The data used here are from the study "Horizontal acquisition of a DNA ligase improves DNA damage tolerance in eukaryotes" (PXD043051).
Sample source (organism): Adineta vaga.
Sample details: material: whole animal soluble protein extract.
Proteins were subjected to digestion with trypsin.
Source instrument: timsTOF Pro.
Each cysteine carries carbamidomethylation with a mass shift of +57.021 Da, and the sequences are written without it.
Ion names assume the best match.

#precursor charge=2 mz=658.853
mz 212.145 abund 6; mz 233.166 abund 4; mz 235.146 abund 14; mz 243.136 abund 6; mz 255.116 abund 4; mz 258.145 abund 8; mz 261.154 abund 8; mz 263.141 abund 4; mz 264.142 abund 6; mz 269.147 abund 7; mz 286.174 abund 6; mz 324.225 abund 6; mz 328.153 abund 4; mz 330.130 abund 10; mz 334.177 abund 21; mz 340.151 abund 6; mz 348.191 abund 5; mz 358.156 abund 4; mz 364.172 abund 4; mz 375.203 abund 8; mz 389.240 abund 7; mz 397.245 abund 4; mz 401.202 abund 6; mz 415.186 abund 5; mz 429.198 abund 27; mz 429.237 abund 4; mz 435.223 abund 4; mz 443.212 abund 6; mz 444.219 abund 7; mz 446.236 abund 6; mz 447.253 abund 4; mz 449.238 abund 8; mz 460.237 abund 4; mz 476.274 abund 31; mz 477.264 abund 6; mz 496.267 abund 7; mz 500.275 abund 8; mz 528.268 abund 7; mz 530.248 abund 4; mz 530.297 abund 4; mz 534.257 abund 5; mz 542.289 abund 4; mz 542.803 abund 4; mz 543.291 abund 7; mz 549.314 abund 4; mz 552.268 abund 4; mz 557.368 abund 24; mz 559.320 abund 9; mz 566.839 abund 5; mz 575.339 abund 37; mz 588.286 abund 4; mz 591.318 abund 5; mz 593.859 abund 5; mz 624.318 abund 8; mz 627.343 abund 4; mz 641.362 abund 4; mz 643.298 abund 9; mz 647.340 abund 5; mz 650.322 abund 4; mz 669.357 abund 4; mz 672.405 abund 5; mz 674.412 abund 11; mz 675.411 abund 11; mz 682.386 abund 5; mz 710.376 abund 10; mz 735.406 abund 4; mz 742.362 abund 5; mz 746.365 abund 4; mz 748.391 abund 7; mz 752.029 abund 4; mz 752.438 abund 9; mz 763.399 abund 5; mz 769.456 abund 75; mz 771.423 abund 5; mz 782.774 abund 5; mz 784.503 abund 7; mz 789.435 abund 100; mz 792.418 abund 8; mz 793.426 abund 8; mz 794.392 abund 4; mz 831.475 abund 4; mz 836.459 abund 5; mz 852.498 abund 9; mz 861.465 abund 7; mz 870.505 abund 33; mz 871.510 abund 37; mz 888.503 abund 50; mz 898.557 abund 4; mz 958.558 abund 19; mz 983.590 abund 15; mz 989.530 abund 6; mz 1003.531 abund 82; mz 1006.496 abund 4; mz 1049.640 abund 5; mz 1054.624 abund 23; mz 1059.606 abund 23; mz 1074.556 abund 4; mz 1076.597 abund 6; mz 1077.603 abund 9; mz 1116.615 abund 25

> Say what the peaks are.
789.435 y7 | 1003.531 y9 | 888.503 y8 | 575.339 y5 | 476.274 y4 | 429.198 b4 | 1116.615 y10 | 674.412 y6 | 330.130 int(DVD) | 643.298 b6 | 258.145 y2-H2O | 500.275 a5 | 389.240 y3 | 528.268 b5 | 286.174 a3 | 443.212 int(IDVD) | 401.202 a4 | 771.423 y7-H2O | 742.362 b7 | 429.237 int(VSIE)

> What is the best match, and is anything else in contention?
AEIDVDVVSIEK, 99%

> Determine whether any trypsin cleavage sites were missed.
None.

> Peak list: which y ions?
y3, y4, y5, y6, y7, y8, y9 and y10.

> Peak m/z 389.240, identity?
The annotation at m/z 389.240 is y3, which stands for the last 3 residues (IEK), charge 1+.

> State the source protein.
DJ-1/PfpI domain-containing protein (XAT740_LOCUS30097, A0A815FD28, Adineta ricciae), residues 214 to 225 (other genes whose proteins hold it: 2).